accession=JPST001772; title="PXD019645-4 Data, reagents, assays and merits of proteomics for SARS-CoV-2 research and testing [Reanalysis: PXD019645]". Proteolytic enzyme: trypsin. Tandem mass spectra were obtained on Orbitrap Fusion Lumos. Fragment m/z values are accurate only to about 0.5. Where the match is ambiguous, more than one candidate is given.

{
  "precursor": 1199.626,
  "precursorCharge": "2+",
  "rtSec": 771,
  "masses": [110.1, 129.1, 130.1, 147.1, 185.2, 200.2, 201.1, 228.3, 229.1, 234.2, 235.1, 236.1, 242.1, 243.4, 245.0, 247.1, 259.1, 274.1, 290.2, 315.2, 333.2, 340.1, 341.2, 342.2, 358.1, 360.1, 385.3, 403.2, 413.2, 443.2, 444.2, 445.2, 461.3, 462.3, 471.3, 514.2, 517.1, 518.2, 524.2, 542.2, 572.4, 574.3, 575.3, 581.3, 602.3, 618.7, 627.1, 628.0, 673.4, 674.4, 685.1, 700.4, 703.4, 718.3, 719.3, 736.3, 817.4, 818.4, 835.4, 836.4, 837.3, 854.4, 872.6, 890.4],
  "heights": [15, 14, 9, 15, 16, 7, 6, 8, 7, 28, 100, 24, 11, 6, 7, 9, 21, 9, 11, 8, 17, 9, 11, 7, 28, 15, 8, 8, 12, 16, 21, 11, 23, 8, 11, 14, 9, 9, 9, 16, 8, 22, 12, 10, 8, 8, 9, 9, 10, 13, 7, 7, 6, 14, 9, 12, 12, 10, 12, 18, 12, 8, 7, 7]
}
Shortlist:
  EEVLALQAEVAQREEELNSLK, probability 99%
Molecular formula: C102H172N28O38 | Explained intensity: 33% | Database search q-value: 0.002 | Neutral mass: 2397.237 Da
Annotated peaks: b(3) = 358.1 | y(4) = 461.3 | y(5) = 574.3 | y(4)-17 = 444.2 | b(2) = 259.1 | b(8)-18 = 836.4 | a(4) or y(4)-18 = 443.2 | b(5) = 542.2 | y(1) = 147.1 | y(1)-18 = 129.1 | b(8)-18 isotope = 837.3 | b(4) = 471.3 | y(2)-18 = 242.1 | b(5)-18 = 524.2 | b(3)-18 = 340.1 | y(4) isotope = 462.3 | b(8) = 854.4 | y(15)^2+ = 872.6 | y(6) = 703.4